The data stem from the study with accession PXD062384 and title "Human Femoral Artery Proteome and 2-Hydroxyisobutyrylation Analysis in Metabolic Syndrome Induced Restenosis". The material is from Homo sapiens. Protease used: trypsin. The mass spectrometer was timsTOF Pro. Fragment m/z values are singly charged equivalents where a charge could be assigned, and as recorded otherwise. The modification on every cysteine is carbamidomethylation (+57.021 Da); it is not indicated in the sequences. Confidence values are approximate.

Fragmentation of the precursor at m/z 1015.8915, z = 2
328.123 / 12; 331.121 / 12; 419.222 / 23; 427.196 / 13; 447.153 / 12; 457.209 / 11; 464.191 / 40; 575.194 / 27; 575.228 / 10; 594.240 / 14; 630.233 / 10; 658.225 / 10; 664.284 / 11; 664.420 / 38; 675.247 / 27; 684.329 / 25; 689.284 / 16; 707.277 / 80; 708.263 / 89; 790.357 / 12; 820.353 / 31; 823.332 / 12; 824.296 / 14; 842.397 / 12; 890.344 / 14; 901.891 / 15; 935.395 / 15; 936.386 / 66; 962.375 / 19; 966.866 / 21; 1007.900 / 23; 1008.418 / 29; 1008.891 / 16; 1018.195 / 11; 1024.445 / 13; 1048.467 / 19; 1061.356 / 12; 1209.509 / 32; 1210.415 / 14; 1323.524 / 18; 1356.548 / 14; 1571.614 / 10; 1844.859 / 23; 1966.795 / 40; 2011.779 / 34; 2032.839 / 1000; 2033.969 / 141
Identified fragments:
b3 331.121
y3 464.191
b5 575.194
y4-H2O 575.228
b6-H2O 658.225
y5 707.277
y6 820.353
y7 935.395
y8 1048.467
First choice: TNDDQ[Deamidated]TM[Oxidation]CLDINECER [20%]; alternatively TN[Deamidated]DDQTM[Oxidation]CLDINECER [10%]; alternatively TNDDQTM[Oxidation]CLDIN[Deamidated]ECER [10%]
Positional isomers that this scan does not fully resolve.